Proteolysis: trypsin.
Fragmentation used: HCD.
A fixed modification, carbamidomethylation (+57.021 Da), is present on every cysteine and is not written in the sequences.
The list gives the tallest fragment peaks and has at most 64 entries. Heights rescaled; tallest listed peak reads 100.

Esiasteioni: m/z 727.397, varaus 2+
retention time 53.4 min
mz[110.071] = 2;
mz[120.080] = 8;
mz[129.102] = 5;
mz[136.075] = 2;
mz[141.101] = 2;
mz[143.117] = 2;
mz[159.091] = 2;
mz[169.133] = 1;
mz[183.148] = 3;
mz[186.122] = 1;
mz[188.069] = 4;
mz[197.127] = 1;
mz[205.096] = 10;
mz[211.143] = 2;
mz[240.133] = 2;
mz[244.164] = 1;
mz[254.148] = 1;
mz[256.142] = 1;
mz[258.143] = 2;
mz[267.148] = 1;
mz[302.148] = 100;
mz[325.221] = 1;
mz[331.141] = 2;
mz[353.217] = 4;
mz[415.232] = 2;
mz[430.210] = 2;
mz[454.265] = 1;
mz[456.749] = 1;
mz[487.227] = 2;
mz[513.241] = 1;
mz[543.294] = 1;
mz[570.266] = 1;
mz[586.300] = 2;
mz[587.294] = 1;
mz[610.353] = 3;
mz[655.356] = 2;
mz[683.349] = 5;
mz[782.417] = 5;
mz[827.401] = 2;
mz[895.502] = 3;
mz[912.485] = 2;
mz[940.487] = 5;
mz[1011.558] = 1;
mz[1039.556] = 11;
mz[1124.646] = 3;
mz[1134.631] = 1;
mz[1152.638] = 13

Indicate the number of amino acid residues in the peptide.
Residues: 13.

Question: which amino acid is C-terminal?
W (tryptophan).

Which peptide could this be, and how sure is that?
KEPVGVCGIVIPW (99%)

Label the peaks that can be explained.
302.15	y2
1152.64	b11
1039.56	b10
205.10	y1
940.49	b9
353.22	int PVGV
610.35	b6
183.15	int IP-CO
1124.65	a11
331.14	int CGI
415.23	y3
430.21	int VCGI
211.14	int IP
827.40	b8
159.09	Imm-W
240.13	b2-H2O
258.14	b2
570.27	int PVGVCG
254.15	int PVG
169.13	int PV-CO
1011.56	a10
454.27	b4
197.13	int PV
1134.63	b11-H2O